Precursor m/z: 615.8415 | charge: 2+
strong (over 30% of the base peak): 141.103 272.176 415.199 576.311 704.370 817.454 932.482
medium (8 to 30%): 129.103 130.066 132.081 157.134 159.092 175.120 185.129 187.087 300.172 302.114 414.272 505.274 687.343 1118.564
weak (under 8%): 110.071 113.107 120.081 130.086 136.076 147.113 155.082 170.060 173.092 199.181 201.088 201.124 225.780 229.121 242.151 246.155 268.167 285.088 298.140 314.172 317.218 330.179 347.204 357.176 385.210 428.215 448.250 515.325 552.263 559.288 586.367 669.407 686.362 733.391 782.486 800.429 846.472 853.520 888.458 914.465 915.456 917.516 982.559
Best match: ALEALM[Oxidation]ATPGLK
Confidence: 0.99
Other contenders: nothing close
PTMs: oxidation on M6 | Chemical formula: C54H95N13O17S | Precursor error: -0.4 ppm | Matched intensity: 17% | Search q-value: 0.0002 | Precursor neutral mass: 1229.668 Da
Peak assignments: y1-H2O 129.10 | y1-NH3 130.09 | y1 147.11 | a2 157.13 | b2 185.13 | b3 314.17 | y3 317.22 | b4 385.21 | y4 414.27 | y5 515.33 | y7 733.39 | y8 846.47 | y9-CH4SO 853.52 | b9 914.47 | y9 917.52 | y10-CH4SO 982.56

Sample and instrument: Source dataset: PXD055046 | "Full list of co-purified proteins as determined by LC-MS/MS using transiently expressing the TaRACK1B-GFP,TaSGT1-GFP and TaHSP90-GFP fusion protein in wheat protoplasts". This sample is of Triticum aestivum origin. Recorded for this sample: material: protoplasts; genotype: transient expression of TaSGT1-GFP; treatment: bait TaSGT1-GFP; time: 16 h after transfection; extract: immunoprecipitation eluate. Digestion enzyme: trypsin. Method used for fragmentation: HCD.